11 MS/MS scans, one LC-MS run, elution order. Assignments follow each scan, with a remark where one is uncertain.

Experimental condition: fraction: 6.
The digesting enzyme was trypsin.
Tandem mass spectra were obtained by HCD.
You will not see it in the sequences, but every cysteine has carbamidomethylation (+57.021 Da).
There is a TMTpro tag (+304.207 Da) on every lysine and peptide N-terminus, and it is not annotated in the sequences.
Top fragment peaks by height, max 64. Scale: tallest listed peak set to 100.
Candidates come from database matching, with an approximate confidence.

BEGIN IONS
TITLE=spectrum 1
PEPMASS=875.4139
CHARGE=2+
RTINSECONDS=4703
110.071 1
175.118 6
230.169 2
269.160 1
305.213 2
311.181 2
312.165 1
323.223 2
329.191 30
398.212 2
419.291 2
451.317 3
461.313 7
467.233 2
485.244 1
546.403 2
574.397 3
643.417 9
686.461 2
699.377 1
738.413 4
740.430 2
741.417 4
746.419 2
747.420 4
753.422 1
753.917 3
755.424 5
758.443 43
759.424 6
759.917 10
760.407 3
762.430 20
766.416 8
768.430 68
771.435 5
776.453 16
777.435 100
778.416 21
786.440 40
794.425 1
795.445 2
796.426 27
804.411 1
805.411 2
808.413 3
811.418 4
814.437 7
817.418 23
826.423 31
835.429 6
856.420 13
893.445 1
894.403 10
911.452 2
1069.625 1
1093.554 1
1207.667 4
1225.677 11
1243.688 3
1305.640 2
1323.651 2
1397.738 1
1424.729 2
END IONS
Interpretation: RIS[+79.9663]DPLTSS[+79.9663]PGR, probability 95% / RIS[+79.9663]DPLTS[+79.9663]SPGR, probability 5%
Same sequence; the site is what is uncertain.
Calculated mass: 1748.8184 Da
Measured neutral mass: 1748.813 Da
Interpreted peaks (best match): 175.118 = y1 | 329.191 = y3 | 894.403 = y8 | 461.313 = b1 | 574.397 = b2 | 856.420 = b4 | 311.181 = y3-H2O | 312.165 = y3-NH3 | 398.212 = y4-H3PO4 | 485.244 = y5-H3PO4 | 699.377 = y7-H3PO4 | 796.426 = y8-H3PO4 | 911.452 = y9-H3PO4 | 643.417 = b3-H3PO4 | 758.443 = b4-H3PO4 | 1069.625 = b7-H3PO4 | 1323.651 = b9-H3PO4 | 546.403 = a2 | 826.423 = parent-H3PO4++ | 305.213 = tag ion

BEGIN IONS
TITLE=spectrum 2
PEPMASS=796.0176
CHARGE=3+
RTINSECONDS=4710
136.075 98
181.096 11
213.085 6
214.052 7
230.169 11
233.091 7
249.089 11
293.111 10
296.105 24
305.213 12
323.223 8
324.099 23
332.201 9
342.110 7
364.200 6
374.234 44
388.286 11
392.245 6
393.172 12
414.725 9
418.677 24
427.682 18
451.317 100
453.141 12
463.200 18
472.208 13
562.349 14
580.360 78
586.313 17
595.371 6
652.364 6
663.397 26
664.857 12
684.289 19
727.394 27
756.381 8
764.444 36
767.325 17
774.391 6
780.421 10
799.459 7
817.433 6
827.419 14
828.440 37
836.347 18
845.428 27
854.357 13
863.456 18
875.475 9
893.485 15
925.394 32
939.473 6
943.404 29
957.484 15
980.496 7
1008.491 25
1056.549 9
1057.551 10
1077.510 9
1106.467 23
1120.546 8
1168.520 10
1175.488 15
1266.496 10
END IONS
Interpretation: S[+79.9663]PDTSAYCYETM[+15.9949]EK, probability 98%
Calculated mass: 2385.0403 Da
Measured neutral mass: 2385.031 Da
Interpreted peaks: 451.317 = y1 | 580.360 = y2 | 727.394 = y3 | 364.200 = y3++ | 828.440 = y4 | 414.725 = y4++ | 957.484 = y5 | 1120.546 = y6 | 472.208 = b1 | 684.289 = b3 | 943.404 = b6 | 1106.467 = b7 | 1266.496 = b8 | 562.349 = y2-H2O | 663.397 = y3-CH4SO | 332.201 = y3-CH4SO++ | 764.444 = y4-CH4SO | 893.485 = y5-CH4SO | 939.473 = y5-H2O | 1056.549 = y6-CH4SO | 586.313 = b3-H3PO4 | 767.325 = b4-H2O | 774.391 = b5-H3PO4 | 854.357 = b5-H2O | 845.428 = b6-H3PO4 | 925.394 = b6-H2O | 1008.491 = b7-H3PO4 | 1168.520 = b8-H3PO4 | 213.085 = int(PD) | 249.089 = int(TM[+15.9949]) | 293.111 = int(YE) | 296.105 = int(YC-CO) | 324.099 = int(YC) | 453.141 = int(CYE) | 136.075 = immonium Y | 305.213 = tag ion | 1057.551 = y6-CH4SO isotope

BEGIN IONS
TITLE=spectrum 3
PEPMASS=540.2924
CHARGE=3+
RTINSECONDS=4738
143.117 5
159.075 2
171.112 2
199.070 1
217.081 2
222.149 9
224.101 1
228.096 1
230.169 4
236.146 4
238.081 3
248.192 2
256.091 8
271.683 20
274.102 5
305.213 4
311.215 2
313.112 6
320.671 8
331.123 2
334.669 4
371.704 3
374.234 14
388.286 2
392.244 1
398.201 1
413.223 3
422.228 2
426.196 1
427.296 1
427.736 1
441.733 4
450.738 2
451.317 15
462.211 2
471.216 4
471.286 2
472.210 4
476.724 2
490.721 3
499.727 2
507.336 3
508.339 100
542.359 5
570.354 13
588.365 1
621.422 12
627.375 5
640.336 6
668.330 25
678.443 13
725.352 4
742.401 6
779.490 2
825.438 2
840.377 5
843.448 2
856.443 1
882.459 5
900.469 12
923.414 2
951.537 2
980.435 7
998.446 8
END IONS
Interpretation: S[+79.9663]PVGDTGLGK, probability 99%
Calculated mass: 1617.8624 Da
Measured neutral mass: 1617.855 Da
Interpreted peaks: 451.317 = y1 | 508.339 = y2 | 621.422 = y3 | 311.215 = y3++ | 678.443 = y4 | 779.490 = y5 | 951.537 = y7 | 472.210 = b1 | 668.330 = b3 | 725.352 = b4 | 840.377 = b5 | 998.446 = b7 | 471.286 = b2-H3PO4 | 570.354 = b3-H3PO4 | 627.375 = b4-H3PO4 | 742.401 = b5-H3PO4 | 843.448 = b6-H3PO4 | 923.414 = b6-H2O | 900.469 = b7-H3PO4 | 980.435 = b7-H2O | 640.336 = a3 | 143.117 = int(GL-CO) | 159.075 = int(TG) | 171.112 = int(GL) | 199.070 = int(DT-H2O) | 217.081 = int(DT) | 256.091 = int(GDT-H2O) | 274.102 = int(GDT) | 331.123 = int(GDTG) | 305.213 = tag ion

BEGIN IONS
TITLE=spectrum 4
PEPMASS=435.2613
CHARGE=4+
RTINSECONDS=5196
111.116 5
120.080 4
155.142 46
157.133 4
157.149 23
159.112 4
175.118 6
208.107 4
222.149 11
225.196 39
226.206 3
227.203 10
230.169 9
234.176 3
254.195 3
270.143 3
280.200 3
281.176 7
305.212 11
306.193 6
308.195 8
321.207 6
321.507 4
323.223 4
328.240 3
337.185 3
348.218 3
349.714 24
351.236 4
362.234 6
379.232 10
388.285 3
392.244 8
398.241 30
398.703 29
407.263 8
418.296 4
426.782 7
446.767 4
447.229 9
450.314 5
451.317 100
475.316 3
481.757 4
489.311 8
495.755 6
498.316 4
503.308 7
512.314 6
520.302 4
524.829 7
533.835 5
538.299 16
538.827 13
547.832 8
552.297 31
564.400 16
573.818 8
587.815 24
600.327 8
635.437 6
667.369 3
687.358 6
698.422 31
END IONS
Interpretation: GPRT[+79.9663]PPLAIK, probability 99%
Calculated mass: 1737.0199 Da
Measured neutral mass: 1737.016 Da
Interpreted peaks: 451.317 = y1 | 564.400 = y2 | 635.437 = y3 | 362.234 = b1 | 308.195 = b3++ | 398.703 = b4++ | 447.229 = b5++ | 495.755 = b6++ | 552.297 = b7++ | 587.815 = b8++ | 698.422 = b4-H3PO4 | 349.714 = b4-H3PO4++ | 398.241 = b5-H3PO4++ | 446.767 = b6-H3PO4++ | 503.308 = b7-H3PO4++ | 538.827 = b8-H3PO4++ | 379.232 = int(PPLA) | 305.212 = tag ion

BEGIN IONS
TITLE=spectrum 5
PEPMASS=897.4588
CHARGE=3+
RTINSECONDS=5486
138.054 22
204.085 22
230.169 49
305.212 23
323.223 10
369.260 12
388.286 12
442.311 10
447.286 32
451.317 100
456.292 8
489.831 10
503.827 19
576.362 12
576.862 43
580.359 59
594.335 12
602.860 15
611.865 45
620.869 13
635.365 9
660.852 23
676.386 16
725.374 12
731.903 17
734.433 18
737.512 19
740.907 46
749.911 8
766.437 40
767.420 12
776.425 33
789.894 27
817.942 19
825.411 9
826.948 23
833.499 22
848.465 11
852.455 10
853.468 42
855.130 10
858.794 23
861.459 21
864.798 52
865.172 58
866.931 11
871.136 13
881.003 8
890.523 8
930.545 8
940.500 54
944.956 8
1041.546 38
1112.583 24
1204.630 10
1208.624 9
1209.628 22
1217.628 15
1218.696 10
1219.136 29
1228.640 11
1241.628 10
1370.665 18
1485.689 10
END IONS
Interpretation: KSS[+79.9663]LTDEEATSSWEK, probability 80% / KS[+79.9663]SLTDEEATSSWEK, probability 15%
Same sequence; the site is what is uncertain.
Measured neutral mass: 2689.355 Da
Interpreted peaks (best match): 451.317 = y1 | 580.359 = y2 | 766.437 = y3 | 853.468 = y4 | 940.500 = y5 | 1041.546 = y6 | 1112.583 = y7 | 1241.628 = y8 | 1370.665 = y9 | 1485.689 = y10 | 737.512 = b1 | 369.260 = b1++ | 660.852 = b6++ | 725.374 = b7++ | 789.894 = b8++ | 825.411 = b9++ | 447.286 = b3-H3PO4++ | 503.827 = b4-H3PO4++ | 594.335 = b5-H2O++ | 611.865 = b6-H3PO4++ | 676.386 = b7-H3PO4++ | 740.907 = b8-H3PO4++ | 776.425 = b9-H3PO4++ | 826.948 = b10-H3PO4++ | 866.931 = b10-H2O++ | 864.798 = parent-H3PO4+++ | 305.212 = tag ion

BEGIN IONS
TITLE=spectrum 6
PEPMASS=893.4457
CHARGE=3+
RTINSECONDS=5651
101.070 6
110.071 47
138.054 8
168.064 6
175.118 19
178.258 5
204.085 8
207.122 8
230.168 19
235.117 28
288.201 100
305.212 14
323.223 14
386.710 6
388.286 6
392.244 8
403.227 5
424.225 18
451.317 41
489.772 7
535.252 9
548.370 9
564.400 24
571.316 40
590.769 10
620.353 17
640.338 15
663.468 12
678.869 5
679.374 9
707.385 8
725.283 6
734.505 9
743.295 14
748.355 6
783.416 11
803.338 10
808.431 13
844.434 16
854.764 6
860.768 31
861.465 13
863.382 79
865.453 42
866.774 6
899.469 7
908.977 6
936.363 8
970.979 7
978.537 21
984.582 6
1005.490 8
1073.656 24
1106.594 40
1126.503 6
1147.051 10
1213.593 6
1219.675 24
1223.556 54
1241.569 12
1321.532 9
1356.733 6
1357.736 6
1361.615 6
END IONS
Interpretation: TY[+79.9663]VDPHTYEDPNQAVLK, probability 99%
Calculated mass: 2677.3286 Da
Measured neutral mass: 2677.315 Da
Interpreted peaks: 451.317 = y1 | 564.400 = y2 | 663.468 = y3 | 734.505 = y4 | 1073.656 = y7 | 748.355 = b3 | 863.382 = b4 | 803.338 = b10++ | 899.469 = y13-H2O++ | 590.769 = b7-H2O++ | 743.295 = int(PHTYED) | 101.070 = immonium Q | 110.071 = immonium H | 305.212 = tag ion

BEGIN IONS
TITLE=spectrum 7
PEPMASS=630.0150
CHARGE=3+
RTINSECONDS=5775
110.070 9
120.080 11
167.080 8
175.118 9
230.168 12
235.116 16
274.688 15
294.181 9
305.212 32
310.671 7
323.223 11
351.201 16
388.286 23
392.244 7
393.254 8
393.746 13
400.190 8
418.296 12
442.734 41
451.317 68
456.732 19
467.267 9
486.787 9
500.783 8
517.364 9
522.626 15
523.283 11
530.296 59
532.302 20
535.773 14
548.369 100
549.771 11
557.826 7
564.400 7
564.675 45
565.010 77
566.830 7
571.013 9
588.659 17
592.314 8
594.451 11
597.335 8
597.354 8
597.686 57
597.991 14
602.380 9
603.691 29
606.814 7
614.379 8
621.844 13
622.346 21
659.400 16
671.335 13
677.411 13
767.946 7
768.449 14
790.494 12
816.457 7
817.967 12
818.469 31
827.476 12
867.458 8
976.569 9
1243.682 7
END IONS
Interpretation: RGS[+79.9663]NIWLEPK, probability 98%
Calculated mass: 1887.0265 Da
Measured neutral mass: 1887.023 Da
Interpreted peaks: 451.317 = y1 | 548.369 = y2 | 274.688 = y2++ | 677.411 = y3 | 790.494 = y4 | 976.569 = y5 | 400.190 = b4++ | 456.732 = b5++ | 549.771 = b6++ | 659.400 = y3-H2O | 294.181 = b3-H3PO4++ | 351.201 = b4-H3PO4++ | 500.783 = b6-H3PO4++ | 621.844 = b8-H3PO4++ | 597.354 = parent-H3PO4+++ | 305.212 = tag ion

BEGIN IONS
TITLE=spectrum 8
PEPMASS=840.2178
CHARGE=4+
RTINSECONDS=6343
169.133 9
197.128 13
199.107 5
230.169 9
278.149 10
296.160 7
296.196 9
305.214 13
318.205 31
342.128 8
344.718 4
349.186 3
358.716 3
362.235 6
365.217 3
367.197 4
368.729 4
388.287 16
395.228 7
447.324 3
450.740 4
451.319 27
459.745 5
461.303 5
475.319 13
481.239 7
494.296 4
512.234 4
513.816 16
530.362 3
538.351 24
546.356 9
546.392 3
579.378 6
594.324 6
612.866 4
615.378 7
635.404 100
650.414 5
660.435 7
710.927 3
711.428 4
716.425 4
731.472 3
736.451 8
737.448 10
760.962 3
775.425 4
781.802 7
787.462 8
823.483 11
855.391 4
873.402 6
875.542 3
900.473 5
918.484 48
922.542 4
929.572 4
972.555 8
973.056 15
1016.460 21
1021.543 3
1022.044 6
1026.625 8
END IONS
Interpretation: GIAS[+79.9663]TSDPPTANIKPTPVVSTPSK, probability 80% / GIAST[+79.9663]SDPPTANIKPTPVVSTPSK, probability 10% / GIASTS[+79.9663]DPPTANIKPTPVVSTPSK, probability 5%
Same sequence; the site is what is uncertain.
Measured neutral mass: 3356.842 Da
Interpreted peaks (best match): 451.319 = y1 | 538.351 = y2 | 635.404 = y3 | 318.205 = y3++ | 736.451 = y4 | 368.729 = y4++ | 823.483 = y5 | 922.542 = y6 | 362.235 = b1 | 475.319 = b2 | 546.356 = b3 | 1016.460 = b7 | 1021.543 = b14++ | 615.378 = b4-H3PO4 | 716.425 = b5-H3PO4 | 918.484 = b7-H3PO4 | 972.555 = b14-H3PO4++ | 447.324 = a2 | 169.133 = int(PV-CO) | 197.128 = int(PV) | 199.107 = int(PT) | 278.149 = int(PPT-H2O) | 296.160 = int(PPT) | 296.196 = int(PVV) | 367.197 = int(PPTA) | 395.228 = int(PTPV) | 481.239 = int(PPTAN) | 494.296 = int(PTPVV) | 530.362 = int(KP) | 546.392 = int(IK) | 594.324 = int(PPTANI) | 660.435 = int(NIK) | 731.472 = int(ANIK) | 929.572 = int(PTANIK) | 305.214 = tag ion | 973.056 = b14-H3PO4++ isotope | 1022.044 = b14++ isotope

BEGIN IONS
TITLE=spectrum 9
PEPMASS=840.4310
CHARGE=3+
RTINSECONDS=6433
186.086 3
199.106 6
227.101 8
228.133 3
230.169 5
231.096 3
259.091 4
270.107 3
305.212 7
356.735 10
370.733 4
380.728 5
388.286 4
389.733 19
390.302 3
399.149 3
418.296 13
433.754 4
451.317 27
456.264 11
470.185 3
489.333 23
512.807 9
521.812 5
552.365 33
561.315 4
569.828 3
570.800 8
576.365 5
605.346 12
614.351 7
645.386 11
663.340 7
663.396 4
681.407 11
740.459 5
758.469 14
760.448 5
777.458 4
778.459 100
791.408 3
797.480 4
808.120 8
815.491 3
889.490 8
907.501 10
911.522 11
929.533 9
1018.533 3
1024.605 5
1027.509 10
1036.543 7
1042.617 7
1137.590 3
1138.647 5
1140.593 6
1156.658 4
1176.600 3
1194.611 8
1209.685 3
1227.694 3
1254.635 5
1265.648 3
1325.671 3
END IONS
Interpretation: LASS[+79.9663]LGNLNAGTEEPETK, probability 95%
Calculated mass: 2518.2813 Da
Measured neutral mass: 2518.271 Da
Interpreted peaks: 451.317 = y1 | 552.365 = y2 | 681.407 = y3 | 778.459 = y4 | 389.733 = y4++ | 907.501 = y5 | 1036.543 = y6 | 1137.590 = y7 | 1194.611 = y8 | 1265.648 = y9 | 418.296 = b1 | 489.333 = b2 | 576.365 = b3 | 1027.509 = b7 | 1140.593 = b8 | 1254.635 = b9 | 1325.671 = b10 | 663.396 = y3-H2O | 760.448 = y4-H2O | 380.728 = y4-H2O++ | 889.490 = y5-H2O | 1018.533 = y6-H2O | 1176.600 = y8-H2O | 645.386 = b4-H3PO4 | 758.469 = b5-H3PO4 | 815.491 = b6-H3PO4 | 929.533 = b7-H3PO4 | 1042.617 = b8-H3PO4 | 1156.658 = b9-H3PO4 | 1227.694 = b10-H3PO4 | 390.302 = a1 | 186.086 = int(NA) | 199.106 = int(EP-CO) | 227.101 = int(EP) | 228.133 = int(NL) | 231.096 = int(TE) | 259.091 = int(EE) | 305.212 = tag ion

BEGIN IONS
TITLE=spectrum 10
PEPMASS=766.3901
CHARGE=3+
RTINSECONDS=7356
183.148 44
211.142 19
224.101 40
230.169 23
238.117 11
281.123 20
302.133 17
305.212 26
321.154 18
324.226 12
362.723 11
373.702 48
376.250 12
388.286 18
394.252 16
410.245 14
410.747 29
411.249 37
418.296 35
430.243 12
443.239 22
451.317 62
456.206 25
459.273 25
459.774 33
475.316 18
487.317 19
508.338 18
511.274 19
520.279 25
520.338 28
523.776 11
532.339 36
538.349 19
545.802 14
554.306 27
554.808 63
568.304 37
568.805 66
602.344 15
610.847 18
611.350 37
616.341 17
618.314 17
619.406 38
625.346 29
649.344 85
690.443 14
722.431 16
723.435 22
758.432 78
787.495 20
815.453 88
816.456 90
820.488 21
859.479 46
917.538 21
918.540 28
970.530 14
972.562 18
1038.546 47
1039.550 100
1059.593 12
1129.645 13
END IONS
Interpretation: AASDPLLSSVS[+79.9663]PAVS[+79.9663]K, probability 65% / AASDPLLSS[+79.9663]VSPAVS[+79.9663]K, probability 30%
Same sequence; the site is what is uncertain.
Measured neutral mass: 2296.148 Da
Interpreted peaks (best match): 451.317 = y1 | 618.314 = y2 | 443.239 = y5++ | 376.250 = b1 | 649.344 = b4 | 859.479 = b6 | 972.562 = b7 | 1059.593 = b8 | 520.338 = y2-H3PO4 | 619.406 = y3-H3PO4 | 690.443 = y4-H3PO4 | 787.495 = y5-H3PO4 | 394.252 = y5-H3PO4++ | 324.226 = int(PLL) | 305.212 = tag ion

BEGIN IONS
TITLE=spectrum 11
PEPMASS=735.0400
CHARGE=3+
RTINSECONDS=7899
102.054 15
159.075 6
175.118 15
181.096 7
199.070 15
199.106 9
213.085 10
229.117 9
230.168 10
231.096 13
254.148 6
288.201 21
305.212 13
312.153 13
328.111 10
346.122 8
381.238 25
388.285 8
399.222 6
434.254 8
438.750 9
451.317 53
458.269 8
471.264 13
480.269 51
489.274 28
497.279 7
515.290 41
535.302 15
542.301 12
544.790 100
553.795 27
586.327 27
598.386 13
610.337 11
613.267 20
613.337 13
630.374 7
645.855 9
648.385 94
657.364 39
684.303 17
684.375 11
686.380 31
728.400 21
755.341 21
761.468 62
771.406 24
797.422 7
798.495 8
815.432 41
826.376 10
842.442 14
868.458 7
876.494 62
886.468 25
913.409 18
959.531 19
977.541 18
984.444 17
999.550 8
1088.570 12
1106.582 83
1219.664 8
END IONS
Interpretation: ETLLDTELASAAAGTS[+79.9663]LR, probability 85% / ETLLDTELASAAAGT[+79.9663]SLR, probability 15%
Same sequence; the site is what is uncertain.
Calculated mass: 2202.1105 Da
Measured neutral mass: 2202.098 Da
Interpreted peaks (best match): 175.118 = y1 | 288.201 = y2 | 613.267 = y5 | 684.303 = y6 | 755.341 = y7 | 826.376 = y8 | 913.409 = y9 | 984.444 = y10 | 434.254 = b1 | 535.302 = b2 | 648.385 = b3 | 761.468 = b4 | 876.494 = b5 | 977.541 = b6 | 1106.582 = b7 | 1219.664 = b8 | 458.269 = y4-H3PO4 | 515.290 = y5-H3PO4 | 586.327 = y6-H3PO4 | 657.364 = y7-H3PO4 | 728.400 = y8-H3PO4 | 815.432 = y9-H3PO4 | 886.468 = y10-H3PO4 | 999.550 = y11-H3PO4 | 630.374 = b3-H2O | 959.531 = b6-H2O | 1088.570 = b7-H2O | 159.075 = int(AS) | 213.085 = int(TE-H2O) | 229.117 = int(LD) | 231.096 = int(TE) | 328.111 = int(DTE-H2O) | 346.122 = int(DTE) | 102.054 = immonium E | 305.212 = tag ion